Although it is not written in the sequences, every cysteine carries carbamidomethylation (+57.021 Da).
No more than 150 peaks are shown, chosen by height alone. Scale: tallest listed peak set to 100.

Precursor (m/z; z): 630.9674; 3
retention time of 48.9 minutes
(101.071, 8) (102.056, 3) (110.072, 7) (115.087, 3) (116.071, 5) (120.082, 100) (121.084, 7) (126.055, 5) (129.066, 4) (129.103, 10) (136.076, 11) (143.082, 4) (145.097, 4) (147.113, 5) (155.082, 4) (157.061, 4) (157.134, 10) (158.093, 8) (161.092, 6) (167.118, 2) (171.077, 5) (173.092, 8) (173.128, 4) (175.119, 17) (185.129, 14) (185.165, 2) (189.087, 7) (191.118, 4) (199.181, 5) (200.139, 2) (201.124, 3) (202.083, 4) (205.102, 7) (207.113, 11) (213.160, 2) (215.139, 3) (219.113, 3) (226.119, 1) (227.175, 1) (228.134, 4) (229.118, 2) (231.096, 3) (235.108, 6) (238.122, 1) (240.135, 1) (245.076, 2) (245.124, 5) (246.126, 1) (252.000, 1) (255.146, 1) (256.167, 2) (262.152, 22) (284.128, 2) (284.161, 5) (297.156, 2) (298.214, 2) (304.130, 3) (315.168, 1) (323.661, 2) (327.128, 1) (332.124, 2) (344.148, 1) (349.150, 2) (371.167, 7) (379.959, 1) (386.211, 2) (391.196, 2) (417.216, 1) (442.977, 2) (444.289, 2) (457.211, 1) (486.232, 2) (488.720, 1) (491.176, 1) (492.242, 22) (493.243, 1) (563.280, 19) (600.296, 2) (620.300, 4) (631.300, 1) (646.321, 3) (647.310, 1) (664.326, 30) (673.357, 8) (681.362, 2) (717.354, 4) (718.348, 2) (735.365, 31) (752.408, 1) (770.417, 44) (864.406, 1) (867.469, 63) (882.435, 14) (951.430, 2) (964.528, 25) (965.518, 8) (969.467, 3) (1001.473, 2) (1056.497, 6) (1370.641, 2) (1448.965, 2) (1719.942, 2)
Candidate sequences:
* TSLNSFGQSSFATATESR, very high
Modified residues: none | Elemental formula: C79H123N23O31 | Theoretical neutral mass: 1889.8755 Da | Precursor error: +2.6 ppm | Intensity explained: 56% | Bond coverage: 11 of 17 | Precursor neutral mass: 1889.880 Da
Peak annotations: 101.071 immonium Q | 102.056 immonium E | 120.082 immonium F | 121.084 immonium F iso1 | 145.097 int. AT-CO | 155.082 int. AT-H2O | 158.093 y1-NH3 | 161.092 a2 | 171.077 b2-H2O | 173.092 int. AT | 173.128 int. SL-CO | 175.119 y1 | 189.087 b2 | 191.118 int. FA-CO | 200.139 int. LN-CO | 201.124 int. SL | 202.083 int. NS | 207.113 int. SF-CO | 219.113 int. FA | 228.134 int. LN | 231.096 int. TE | 235.108 int. SF | 245.124 y2-NH3 | 246.126 y2-NH3 iso1 | 262.152 y2 | 284.161 b3-H2O | 297.156 int. SLN-H2O | 315.168 int. SLN | 323.661 y6-H2O++ | 349.150 int. NSF | 391.196 y3 | 492.242 y4 | 493.243 y4 iso1 | 563.280 y5 | 646.321 y6-H2O | 664.326 y6 | 717.354 y7-H2O | 735.365 y7 | 882.435 y8 | 969.467 y9 | 1056.497 y10 | 1370.641 y13-H2O
Likely also present: AILPPPGGDVIGR [z=2] - 185.129 b2 | 298.214 b3 | 770.417 y8 | 867.469 y9 | 964.528 y10

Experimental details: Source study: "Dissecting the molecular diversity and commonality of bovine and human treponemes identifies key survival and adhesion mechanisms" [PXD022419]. Conditions of this sample: material: cell pellet. Proteolytic enzyme: trypsin. Instrument = Q Exactive.